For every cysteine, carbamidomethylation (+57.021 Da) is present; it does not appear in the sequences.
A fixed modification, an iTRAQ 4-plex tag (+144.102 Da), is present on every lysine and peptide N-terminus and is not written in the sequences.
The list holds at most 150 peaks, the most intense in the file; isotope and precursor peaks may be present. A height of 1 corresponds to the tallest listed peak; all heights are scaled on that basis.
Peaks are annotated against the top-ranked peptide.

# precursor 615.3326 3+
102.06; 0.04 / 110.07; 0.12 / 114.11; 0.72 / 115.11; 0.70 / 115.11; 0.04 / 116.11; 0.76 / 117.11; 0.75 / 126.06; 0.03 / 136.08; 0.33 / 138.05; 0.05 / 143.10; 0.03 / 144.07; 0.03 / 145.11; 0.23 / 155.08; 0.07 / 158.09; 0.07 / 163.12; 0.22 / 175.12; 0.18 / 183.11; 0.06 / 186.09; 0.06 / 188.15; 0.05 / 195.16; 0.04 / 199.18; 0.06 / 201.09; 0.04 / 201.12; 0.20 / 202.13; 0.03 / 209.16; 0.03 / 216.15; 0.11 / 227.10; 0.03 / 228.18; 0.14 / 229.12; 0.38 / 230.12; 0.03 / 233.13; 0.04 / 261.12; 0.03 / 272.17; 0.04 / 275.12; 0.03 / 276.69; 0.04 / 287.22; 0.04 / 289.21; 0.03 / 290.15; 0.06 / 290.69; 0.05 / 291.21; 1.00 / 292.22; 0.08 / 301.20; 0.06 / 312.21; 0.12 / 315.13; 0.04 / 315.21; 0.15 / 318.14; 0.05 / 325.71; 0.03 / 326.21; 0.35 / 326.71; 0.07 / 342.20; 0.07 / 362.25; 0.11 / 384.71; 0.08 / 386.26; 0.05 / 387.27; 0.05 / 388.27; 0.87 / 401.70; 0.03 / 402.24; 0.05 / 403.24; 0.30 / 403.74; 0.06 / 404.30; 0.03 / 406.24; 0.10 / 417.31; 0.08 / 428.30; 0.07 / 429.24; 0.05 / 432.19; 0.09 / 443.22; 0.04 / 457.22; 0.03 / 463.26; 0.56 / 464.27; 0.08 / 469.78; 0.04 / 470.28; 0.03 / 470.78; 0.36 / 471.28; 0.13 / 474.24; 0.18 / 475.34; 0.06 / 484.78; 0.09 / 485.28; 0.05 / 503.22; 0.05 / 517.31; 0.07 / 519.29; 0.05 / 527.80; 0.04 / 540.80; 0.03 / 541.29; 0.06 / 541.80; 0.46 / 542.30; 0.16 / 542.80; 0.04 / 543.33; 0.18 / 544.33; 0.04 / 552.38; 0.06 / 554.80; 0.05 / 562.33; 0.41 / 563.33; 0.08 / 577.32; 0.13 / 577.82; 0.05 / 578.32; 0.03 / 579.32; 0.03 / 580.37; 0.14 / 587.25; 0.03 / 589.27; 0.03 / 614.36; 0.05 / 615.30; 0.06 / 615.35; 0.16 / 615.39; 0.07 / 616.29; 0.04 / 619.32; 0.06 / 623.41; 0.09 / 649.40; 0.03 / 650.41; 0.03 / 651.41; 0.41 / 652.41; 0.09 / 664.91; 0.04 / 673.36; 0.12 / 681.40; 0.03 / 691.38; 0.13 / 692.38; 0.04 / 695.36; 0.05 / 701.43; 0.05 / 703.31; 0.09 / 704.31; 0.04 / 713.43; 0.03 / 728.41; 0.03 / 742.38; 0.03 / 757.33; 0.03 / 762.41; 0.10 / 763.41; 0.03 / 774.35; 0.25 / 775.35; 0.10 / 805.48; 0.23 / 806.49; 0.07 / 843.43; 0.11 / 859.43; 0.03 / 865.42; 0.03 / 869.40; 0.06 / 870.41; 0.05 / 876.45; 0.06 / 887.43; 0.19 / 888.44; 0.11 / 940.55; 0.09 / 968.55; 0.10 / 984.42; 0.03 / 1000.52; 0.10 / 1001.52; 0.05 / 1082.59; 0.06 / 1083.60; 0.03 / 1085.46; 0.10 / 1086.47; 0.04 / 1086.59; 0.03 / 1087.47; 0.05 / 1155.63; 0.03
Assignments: immonium E 102.06, reporter 114.11, reporter 115.11, reporter 115.11, reporter 116.11, reporter 117.11, immonium Y 136.08, cleaved tag 145.11, int. PG 155.08, int. NA-CO 158.09, int. NA 186.09, int. AE 201.09, int. EV-CO 201.12, int. EV-CO M+1 202.13, b1++ 209.16, int. EV 229.12, int. EV M+1 230.12, b2++ 290.69, y1 291.21, y1 M+1 292.22, int. NAE 315.13, int. PGY 318.14, b3++ 326.21, b3++ M+1 326.71, b5++ 403.24, b5++ M+1 403.74, y2 406.24, b1 417.31, int. PGYN 432.19, y3 463.26, y3 M+1 464.27, b6++ 484.78, b6++ M+1 485.28, int. PGYNA 503.22, b7++ 541.80, b7++ M+1 542.30, b7++ M+2 542.80, a2 552.38, y4 562.33, y4 M+1 563.33, b8++ 577.32, b8++ M+1 577.82, b8++ M+2 578.32, b2 580.37, a3 623.41, b3 651.41, b3 M+1 652.41, y5-H2O 673.36, y5 691.38, y5 M+1 692.38, y6 762.41, y6 M+1 763.41, b5 805.48, b5 M+1 806.49, y7-NH3 859.43, y7 876.45, a6 940.55, b6 968.55, b7 1082.59, b7 M+1 1083.60
Suggested sequence: KYAPGYNAEVGDK
Confidence in the match: 99%
Other possibilities: -
Modifications: only the fixed ones; Elemental formula: C75[13C]9H130N19[15N]3O24; Theoretical neutral mass: 1842.9841 Da; Intensity explained: 61%; Cleavages seen: 11 of 12; Protein match: NADH dehydrogenase [ubiquinone] 1 alpha subcomplex subunit 10, mitochondrial (Ndufa10, Q99LC3); Protein positions: 338-350; Taxon: Mus musculus; Precursor neutral mass: 1842.976 Da; Order not shown by the fragments: P4-G5

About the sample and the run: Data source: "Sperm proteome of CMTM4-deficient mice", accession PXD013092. Organism of origin: Mus musculus. enzyme=trypsin. Mass spectrometer: Q Exactive.